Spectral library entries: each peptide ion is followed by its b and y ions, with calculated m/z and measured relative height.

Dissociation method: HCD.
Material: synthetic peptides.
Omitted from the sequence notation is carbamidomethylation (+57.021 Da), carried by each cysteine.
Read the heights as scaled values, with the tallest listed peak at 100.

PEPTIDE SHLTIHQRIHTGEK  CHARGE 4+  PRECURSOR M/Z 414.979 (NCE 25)
147.1128;18 = y1 | 225.0982;77 = b2 |
333.1768;9 = y3 | 338.1823;14 = b3 |
345.1901;9 = b6++ | 369.2002;27 = y9+++ |
406.8949;9 = y10+++ | 408.5634;9 = b10+++ |
420.7379;5 = y7++ | 434.2245;14 = y4 |
439.2299;14 = b4 | 440.5775;18 = y11+++ |
442.2459;5 = b11+++ | 461.2531;9 = b12+++ |
478.2722;100 = y12+++ | 484.7672;45 = y8++ |
504.2673;45 = b13+++ | 523.9584;14 = y13+++ |
552.3140;5 = b5 | 553.2967;41 = y9++ |
609.8387;23 = y10++ | 612.3414;9 = b10++ |
660.3625;23 = y11++

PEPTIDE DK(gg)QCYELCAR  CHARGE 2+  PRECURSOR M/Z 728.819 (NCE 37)
175.1190;19 = y1 | 246.1561;11 = y2 |
358.1721;12 = b2 | 406.1867;25 = y3 |
486.2307;12 = b3 | 519.2708;40 = y4 |
648.3134;34 = y5 | 811.3767;51 = y6 |
971.4073;100 = y7 | 1099.4659;78 = y8

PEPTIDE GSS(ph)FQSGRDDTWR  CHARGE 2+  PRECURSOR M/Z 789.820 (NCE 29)
175.1190;33 = y1 | 361.1983;10 = y2 |
462.2459;100 = y3 | 496.7309;16 = y8++ |
560.7601;18 = y9++ | 577.2729;38 = y4 |
634.2944;80 = y10++ | 692.2998;7 = y5 |
717.7935;23 = y11++ | 1002.3677;8 = b9 |
1117.3947;15 = b10